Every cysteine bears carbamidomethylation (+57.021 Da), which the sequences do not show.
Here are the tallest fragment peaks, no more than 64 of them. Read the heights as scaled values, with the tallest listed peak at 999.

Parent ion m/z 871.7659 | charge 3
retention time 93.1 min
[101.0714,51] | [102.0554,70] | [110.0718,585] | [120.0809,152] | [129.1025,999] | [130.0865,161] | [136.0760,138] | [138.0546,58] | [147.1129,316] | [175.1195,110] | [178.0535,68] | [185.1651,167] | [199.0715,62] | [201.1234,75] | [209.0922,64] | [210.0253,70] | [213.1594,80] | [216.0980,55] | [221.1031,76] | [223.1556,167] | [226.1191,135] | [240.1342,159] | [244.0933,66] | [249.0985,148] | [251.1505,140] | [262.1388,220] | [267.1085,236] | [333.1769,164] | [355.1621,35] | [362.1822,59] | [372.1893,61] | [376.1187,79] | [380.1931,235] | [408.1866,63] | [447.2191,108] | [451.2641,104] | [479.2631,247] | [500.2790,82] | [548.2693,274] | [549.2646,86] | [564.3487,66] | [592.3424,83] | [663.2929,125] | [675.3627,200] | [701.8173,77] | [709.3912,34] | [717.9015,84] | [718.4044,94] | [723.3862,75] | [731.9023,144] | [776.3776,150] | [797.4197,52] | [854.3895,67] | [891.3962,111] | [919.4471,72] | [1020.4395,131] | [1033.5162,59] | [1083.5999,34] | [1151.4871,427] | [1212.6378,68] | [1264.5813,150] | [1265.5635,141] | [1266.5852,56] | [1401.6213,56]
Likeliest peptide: KENKNEKVIEHIMEDLDTNADK [99%]
Modifications: none; Elemental formula: C109H181N31O41S; Share of listed intensity explained: 77%; Organism: Homo sapiens; Observed mass: 2612.276 Da
Fragment matches: {"E immonium": 102.0554, "H immonium": 110.0718, "y1-H2O": 129.1025, "y1-NH3": 130.0865, "y1": 147.1129, "internal VI-CO": 185.1651, "internal VI": 213.1594, "internal TN": 216.0980, "internal HI-CO": 223.1556, "b2-H2O": 240.1342, "internal EN": 244.0933, "internal EH-H2O": 249.0985, "internal HI": 251.1505, "y2": 262.1388, "internal EH": 267.1085, "y3": 333.1769, "b3-NH3": 355.1621, "internal IEH-H2O": 362.1822, "b3": 372.1893, "internal MED": 376.1187, "internal IEH": 380.1931, "y4": 447.2191, "internal VIEH": 479.2631, "b4": 500.2790, "y5": 548.2693, "y6": 663.2929, "b11++": 675.3627, "b12-NH3++": 723.3862, "b12++": 731.9023, "y7": 776.3776, "b13++": 797.4197, "y8": 891.3962, "b15++": 919.4471, "y9": 1020.4395, "b17++": 1033.5162, "b9": 1083.5999, "y10": 1151.4871, "b10": 1212.6378, "y11": 1264.5813, "y12": 1401.6213}

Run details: The material is from Homo sapiens. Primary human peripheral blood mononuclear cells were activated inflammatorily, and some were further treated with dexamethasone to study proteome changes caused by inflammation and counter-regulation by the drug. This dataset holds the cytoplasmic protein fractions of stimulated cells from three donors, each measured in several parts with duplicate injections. Recorded for this sample: material: peripheral blood mononuclear cells; treatment: inflammatory stimulation; extract: cytoplasmic protein fraction; method: Q Exactive, shotgun LC-MS/MS. The digesting enzyme was trypsin. Fragmentation by HCD.